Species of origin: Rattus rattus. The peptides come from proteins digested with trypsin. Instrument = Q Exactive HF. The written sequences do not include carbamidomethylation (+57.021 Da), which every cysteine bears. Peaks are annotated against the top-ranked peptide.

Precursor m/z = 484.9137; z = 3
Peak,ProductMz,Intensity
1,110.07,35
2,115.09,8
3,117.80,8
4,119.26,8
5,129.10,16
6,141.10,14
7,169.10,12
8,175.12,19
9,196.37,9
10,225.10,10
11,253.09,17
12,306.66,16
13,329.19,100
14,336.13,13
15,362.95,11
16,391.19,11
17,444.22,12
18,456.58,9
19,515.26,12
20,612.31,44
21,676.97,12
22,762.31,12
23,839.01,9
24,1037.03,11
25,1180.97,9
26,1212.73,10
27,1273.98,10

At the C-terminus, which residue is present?
Arginine [R].

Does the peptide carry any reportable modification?
Yes. Present: oxidation on M3.

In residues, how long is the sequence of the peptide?
It contains 13 residues.

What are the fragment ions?
175.12: y1 +R, 329.19: y3 +GP, 444.22: y4 +D, 515.26: y5 +A, 612.31: y6 +P, 306.66: y6(2+), 253.09: b2 +DH, 336.13: b3-CH4SO, 225.10: a2, 141.10: PA-CO internal, 169.10: PA internal, 110.07: immonium H

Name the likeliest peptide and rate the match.
DHM(ox)KTVLPADGPR - almost certain, 99%